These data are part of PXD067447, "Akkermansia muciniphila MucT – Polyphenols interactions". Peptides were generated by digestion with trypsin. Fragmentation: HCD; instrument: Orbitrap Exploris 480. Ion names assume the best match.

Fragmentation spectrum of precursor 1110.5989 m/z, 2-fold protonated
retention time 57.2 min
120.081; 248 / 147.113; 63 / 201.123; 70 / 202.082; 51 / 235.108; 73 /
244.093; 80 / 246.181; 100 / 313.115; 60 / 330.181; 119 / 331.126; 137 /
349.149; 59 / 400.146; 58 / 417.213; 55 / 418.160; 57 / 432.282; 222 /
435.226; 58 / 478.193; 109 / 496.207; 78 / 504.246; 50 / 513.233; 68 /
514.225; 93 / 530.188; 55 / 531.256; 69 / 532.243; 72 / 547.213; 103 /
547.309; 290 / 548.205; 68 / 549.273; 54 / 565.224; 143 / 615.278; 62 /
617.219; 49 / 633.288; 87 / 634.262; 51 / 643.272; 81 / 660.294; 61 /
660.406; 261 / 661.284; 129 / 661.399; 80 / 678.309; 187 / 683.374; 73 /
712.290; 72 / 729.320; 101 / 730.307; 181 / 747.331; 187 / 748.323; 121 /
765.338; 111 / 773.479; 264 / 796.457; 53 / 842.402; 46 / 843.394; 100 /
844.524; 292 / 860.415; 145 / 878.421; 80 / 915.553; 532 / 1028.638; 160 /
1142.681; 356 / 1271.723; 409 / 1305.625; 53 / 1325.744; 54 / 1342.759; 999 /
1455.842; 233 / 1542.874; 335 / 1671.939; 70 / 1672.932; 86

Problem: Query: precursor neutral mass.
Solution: 2219.183 Da = 2 × (m/z − 1.00728).

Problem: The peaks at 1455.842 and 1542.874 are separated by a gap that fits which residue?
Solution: Peak-to-peak difference 87.032; matches serine (S), residue mass 87.032.

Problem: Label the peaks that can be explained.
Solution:
  147.113 y1 +K
  246.181 y2 +V
  432.282 y4 +SV
  547.309 y5 +D
  773.479 y7 +LI
  915.553 y9 +AA
  1028.638 y10 +I
  1142.681 y11 +N
  1271.723 y12 +E
  1342.759 y13 +A
  1455.842 y14 +I
  1542.874 y15 +S
  201.123 b2 +LS
  435.226 b4 +FS
  549.273 b5 +N
  678.309 b6 +E
  765.338 b7 +S
  878.421 b8 +I
  1305.625 b12
  1325.744 y13-NH3
  330.181 b3-H2O
  417.213 b4-H2O
  531.256 b5-H2O
  532.243 b5-NH3
  660.294 b6-H2O
  661.284 b6-NH3
  747.331 b7-H2O
  860.415 b8-H2O
  202.082 internal-SN
  235.108 internal-SF
  244.093 internal-NE
  313.115 internal-SNE-H2O
  331.126 internal-SNE
  349.149 internal-FSN
  418.160 internal-SNES
  478.193 internal-FSNE
  120.081 imm. F

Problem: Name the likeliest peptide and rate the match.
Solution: LSFSNESIAENIAALIDSVVK, probability 0.99